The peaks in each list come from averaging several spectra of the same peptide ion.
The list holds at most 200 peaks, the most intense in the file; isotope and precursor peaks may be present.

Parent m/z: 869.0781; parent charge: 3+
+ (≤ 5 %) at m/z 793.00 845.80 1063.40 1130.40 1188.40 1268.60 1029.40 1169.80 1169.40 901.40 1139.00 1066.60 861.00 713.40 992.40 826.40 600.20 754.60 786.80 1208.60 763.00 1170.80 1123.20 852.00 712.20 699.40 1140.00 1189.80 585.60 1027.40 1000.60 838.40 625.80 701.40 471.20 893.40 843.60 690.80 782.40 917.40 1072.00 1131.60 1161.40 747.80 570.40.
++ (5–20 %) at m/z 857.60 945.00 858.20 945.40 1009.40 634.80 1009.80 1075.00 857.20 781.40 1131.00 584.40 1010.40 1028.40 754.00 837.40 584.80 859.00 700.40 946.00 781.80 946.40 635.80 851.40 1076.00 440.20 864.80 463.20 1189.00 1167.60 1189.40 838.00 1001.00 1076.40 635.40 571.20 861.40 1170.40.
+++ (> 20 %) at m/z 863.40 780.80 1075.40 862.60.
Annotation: 463.20 is y_5, 584.40 is y_11^2, 600.20 is y_6, 634.80 is y_12^2, 700.40 is b_6-NH3, 701.40 is b_6-NH3 13C, 713.40 is y_7, 780.80 is y_14^2, 837.40 is y_15^2, 863.40 is prec-H2O^3, 945.00 is y_17^2, 1009.40 is y_18^2, 1028.40 is b_9-NH3, 1029.40 is b_9-NH3 13C, 1075.40 is y_19^2, 1167.60 is y_11, 1208.60 is b_10, 1268.60 is y_12
First choice: QTVQMESQIYETPEDIIHGSGSR (prob. 99%)
Bonds covered: 11 of 22

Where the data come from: Sample species: Danio rerio. Fragment ions were generated by CID. Fragments were measured at unit resolution, so match them within 0.5 m/z.